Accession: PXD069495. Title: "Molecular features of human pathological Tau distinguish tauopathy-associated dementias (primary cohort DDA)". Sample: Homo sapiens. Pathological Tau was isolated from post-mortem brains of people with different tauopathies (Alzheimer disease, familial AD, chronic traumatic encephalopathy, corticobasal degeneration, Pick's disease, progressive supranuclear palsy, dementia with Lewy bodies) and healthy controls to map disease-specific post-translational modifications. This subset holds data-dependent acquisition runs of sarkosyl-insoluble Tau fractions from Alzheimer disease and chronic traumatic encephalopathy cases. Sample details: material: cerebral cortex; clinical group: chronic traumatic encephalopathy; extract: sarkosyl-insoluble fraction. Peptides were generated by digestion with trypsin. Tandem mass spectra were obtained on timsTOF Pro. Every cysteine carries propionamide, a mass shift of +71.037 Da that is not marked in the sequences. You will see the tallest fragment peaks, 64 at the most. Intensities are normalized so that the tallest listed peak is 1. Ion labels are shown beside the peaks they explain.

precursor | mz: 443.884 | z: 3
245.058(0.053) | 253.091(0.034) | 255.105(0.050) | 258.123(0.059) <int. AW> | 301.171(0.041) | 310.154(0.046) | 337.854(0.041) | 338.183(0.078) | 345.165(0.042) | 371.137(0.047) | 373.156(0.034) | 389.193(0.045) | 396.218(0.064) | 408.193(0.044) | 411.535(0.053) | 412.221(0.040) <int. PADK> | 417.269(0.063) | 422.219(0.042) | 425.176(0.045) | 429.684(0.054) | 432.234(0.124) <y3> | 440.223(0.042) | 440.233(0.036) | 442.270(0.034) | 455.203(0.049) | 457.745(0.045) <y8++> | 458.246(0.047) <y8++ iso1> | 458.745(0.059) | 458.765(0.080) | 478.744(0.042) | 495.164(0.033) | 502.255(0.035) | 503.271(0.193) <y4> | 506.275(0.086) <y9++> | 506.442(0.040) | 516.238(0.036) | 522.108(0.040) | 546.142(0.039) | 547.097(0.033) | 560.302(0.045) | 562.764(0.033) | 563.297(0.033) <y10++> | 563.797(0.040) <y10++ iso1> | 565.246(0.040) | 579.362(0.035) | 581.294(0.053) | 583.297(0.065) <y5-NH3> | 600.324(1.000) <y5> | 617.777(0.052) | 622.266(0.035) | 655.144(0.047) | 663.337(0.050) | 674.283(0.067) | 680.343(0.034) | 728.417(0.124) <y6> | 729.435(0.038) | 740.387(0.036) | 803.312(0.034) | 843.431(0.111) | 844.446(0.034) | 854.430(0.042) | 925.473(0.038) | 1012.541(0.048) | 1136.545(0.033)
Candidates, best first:
1) GM(+15.99)NPADKPAWAR, very strong
Molecular formula: C57H88N18O17S
Share of listed intensity explained: 44%
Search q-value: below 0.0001
Precursor neutral mass: 1328.630 Da
Residues the ladder does not order: G1-M2, A5-D6, W10-R12